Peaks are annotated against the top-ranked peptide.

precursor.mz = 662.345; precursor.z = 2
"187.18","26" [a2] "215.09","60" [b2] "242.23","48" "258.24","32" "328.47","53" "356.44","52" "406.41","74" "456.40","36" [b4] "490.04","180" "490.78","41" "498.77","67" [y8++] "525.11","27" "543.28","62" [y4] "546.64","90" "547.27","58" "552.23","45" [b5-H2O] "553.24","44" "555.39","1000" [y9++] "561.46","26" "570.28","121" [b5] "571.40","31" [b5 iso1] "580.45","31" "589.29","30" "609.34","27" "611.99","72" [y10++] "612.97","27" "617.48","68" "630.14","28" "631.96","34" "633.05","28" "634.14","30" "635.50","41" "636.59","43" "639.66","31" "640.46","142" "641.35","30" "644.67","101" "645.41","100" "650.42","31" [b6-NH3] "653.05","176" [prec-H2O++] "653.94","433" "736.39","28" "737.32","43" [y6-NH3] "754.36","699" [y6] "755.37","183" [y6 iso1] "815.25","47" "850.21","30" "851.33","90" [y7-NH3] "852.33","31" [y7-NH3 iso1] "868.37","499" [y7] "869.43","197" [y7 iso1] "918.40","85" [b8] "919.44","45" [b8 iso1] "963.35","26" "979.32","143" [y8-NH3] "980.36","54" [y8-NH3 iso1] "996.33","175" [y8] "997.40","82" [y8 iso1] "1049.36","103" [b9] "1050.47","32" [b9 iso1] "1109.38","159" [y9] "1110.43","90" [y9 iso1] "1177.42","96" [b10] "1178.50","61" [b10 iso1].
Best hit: TIIQNPNHMQK, probability 0.99
PTMs: none | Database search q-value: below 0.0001 | Order not shown by the fragments: P6-N7

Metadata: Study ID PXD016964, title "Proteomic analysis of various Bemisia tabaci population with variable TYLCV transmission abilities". Sample organism: Bemisia tabaci. Whole-body proteomes of nine laboratory-reared whitefly populations from two cryptic species (MEAM1 and MED) differing in their ability to transmit Tomato yellow leaf curl virus were compared. The aim was to find insect and bacterial symbiont proteins associated with efficient virus transmission, with three biological and three technical replicates per population. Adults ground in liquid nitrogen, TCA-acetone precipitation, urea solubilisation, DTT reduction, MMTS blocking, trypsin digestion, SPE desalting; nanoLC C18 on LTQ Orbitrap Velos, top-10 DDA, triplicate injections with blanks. Recorded for this sample: material: whole adult insects; medium: cotton seedlings. The proteins were cleaved with trypsin. Mass spectrometer used: LTQ Orbitrap Velos. Fragments were measured at unit resolution, so match them within 0.5 m/z.